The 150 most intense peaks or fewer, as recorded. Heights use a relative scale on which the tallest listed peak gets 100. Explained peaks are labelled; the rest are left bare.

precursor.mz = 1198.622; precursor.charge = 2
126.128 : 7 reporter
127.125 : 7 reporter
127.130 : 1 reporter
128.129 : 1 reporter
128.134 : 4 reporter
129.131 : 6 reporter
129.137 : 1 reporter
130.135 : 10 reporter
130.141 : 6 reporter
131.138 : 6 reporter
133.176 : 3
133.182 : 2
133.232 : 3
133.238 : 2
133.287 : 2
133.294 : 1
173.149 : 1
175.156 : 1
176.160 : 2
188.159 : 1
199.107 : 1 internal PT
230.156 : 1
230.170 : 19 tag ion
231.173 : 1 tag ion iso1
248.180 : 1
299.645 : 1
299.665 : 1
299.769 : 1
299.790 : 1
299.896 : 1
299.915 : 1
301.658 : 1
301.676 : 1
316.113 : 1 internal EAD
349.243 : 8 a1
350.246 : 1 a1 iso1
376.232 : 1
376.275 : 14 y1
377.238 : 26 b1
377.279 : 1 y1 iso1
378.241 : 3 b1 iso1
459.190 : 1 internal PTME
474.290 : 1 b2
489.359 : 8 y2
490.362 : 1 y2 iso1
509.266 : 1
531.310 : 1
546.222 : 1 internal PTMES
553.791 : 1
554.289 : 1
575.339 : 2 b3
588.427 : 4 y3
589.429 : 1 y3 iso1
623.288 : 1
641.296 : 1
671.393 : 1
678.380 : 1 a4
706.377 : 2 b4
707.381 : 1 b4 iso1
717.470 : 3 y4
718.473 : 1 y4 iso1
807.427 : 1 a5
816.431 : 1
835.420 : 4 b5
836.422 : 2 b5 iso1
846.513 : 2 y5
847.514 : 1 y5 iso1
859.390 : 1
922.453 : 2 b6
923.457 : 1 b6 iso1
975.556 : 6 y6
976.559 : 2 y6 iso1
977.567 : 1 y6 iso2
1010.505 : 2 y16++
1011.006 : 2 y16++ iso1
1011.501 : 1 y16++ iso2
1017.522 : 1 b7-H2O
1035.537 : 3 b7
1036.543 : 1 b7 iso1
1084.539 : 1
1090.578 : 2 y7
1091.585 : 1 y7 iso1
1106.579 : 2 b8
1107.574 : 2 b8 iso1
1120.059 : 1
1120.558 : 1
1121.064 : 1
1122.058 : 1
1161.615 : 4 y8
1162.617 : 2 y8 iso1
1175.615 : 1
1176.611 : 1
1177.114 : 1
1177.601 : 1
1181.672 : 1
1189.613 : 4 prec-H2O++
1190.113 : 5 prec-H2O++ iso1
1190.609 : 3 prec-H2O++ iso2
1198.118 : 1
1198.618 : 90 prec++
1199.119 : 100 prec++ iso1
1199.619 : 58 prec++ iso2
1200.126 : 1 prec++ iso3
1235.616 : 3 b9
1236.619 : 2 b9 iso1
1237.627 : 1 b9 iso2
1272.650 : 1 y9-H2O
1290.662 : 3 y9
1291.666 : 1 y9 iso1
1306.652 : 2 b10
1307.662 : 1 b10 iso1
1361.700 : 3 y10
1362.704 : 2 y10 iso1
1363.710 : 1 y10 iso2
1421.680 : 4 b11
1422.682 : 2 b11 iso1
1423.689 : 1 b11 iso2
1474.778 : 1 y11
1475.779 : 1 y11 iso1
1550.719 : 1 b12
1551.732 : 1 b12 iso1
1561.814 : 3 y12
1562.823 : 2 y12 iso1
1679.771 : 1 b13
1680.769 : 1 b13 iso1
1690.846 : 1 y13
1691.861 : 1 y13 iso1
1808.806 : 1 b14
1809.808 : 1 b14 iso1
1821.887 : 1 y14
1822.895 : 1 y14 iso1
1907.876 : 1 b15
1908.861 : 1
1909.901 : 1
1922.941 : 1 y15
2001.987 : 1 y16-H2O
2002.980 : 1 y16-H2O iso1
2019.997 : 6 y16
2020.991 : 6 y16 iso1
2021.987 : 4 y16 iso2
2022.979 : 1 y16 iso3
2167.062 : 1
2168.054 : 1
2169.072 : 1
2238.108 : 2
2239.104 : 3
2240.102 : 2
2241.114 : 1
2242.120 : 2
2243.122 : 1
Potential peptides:
  (tmt)-FPTMESLAEADEEEVLK(tmt): almost certain
Matched intensity: 91% | Cleavages seen: 16 of 16 | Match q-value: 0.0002 | From protein: Adenine DNA glycosylase (mutY, A0ABX6NHL4) | Species: Oceanidesulfovibrio marinus | Order taken from the database: none

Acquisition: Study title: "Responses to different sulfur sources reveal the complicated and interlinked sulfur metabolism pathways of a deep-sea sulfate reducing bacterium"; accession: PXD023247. Organism: Oceanidesulfovibrio marinus. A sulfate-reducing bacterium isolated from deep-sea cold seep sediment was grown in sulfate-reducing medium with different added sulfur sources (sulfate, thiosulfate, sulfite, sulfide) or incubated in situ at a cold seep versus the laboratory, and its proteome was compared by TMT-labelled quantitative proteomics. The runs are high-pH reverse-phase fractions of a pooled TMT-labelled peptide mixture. Sample conditions: run type: fraction series; strain: CS1; material: cells. The proteins had been digested by trypsin. Instrument: Q Exactive Plus, HCD.